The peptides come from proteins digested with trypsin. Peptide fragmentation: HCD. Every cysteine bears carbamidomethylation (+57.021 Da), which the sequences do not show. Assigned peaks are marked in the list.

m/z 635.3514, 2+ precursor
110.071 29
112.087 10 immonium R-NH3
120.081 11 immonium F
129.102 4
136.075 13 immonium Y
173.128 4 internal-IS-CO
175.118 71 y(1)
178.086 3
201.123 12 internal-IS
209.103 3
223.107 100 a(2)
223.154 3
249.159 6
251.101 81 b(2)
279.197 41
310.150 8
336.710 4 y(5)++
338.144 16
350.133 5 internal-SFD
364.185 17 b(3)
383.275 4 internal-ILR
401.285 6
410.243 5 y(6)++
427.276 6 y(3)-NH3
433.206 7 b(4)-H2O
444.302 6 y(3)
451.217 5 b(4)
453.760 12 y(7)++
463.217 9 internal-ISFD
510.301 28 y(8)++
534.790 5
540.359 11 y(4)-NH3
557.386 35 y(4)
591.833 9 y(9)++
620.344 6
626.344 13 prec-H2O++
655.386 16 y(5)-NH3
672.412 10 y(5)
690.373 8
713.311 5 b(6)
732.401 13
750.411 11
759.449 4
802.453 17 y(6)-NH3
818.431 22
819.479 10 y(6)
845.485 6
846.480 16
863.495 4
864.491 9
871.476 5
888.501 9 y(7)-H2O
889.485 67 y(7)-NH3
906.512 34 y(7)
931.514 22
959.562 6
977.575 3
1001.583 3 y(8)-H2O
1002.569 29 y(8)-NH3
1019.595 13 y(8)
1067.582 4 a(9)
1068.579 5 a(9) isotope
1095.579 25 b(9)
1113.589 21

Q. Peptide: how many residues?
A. 10 amino acid residues.

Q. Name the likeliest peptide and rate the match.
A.
1) SYISFDILRR (confidence 0.99)

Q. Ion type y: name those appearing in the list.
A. y1, y3, y4, y5, y6, y7, y8 and y9.

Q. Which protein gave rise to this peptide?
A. Cysteine--tRNA ligase, cytoplasmic (CARS1, P49589), residues 70 to 79.

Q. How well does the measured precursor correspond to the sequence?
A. Error +0.4 ppm vs. calculated m/z 635.3511.

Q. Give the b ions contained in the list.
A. b2, b3, b4, b6 and b9.